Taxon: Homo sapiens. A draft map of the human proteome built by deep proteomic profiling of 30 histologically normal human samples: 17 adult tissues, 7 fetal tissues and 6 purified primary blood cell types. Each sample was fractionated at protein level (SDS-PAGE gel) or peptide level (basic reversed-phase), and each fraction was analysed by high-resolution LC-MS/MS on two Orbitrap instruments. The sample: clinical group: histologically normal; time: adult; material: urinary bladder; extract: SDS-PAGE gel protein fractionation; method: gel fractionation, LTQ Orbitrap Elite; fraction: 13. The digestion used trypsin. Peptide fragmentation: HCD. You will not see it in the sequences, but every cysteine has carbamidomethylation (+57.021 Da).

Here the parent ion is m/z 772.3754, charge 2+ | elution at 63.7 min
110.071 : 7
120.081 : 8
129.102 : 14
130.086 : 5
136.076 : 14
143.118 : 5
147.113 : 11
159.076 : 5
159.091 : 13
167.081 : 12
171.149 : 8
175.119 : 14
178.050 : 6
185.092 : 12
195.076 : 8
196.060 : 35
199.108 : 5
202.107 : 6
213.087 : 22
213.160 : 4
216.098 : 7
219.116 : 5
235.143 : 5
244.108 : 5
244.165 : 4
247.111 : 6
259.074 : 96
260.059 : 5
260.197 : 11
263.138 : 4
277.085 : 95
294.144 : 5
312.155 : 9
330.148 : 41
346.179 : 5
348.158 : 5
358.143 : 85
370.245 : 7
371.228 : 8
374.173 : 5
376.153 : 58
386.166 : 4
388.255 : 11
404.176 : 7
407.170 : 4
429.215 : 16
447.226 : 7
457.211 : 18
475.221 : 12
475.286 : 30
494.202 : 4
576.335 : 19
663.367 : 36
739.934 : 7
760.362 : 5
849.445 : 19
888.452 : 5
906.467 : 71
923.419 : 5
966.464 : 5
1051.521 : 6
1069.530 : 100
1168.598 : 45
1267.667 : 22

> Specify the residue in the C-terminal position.
K, lysine.

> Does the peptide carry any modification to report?
Yes, namely oxidation on M2.

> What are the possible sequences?
EM(ox)VVYGWSTSQLK (firm)

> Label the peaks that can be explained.
y1-18 129.102, y1-17 130.086, immonium Y 136.076, y1 147.113, immonium W 159.091, b2-64 213.087, internal SQ 216.098, internal M(ox)V-28 219.116, internal VY-28 235.143, internal GW 244.108, internal M(ox)V 247.111, b2-18 259.074, y2 260.197, internal VY 263.138, b2 277.085, b3-64 312.155, internal M(ox)VV 346.179, a3 348.158, b3-18 358.143, y3-18 370.245, y3-17 371.228, b3 376.153, y3 388.255, internal STSQ 404.176, internal YGW 407.170, a4 447.226, b4-18 457.211, b4 475.221, y4 475.286, internal YGWS 494.202, y5 576.335, y6 663.367, y7 849.445, y8-18 888.452, y8 906.467, y9-18 1051.521, y9 1069.530, y10 1168.598, y11 1267.667

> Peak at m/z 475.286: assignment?
m/z 475.286 is identified as y4, representing the last 4 residues (SQLK), charge 1+.

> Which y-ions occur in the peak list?
y1, y2, y3, y4, y5, y6, y7, y8, y9, y10 and y11.

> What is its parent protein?
Myocardial zonula adherens protein (MYZAP, P0CAP1), residues 86 to 98.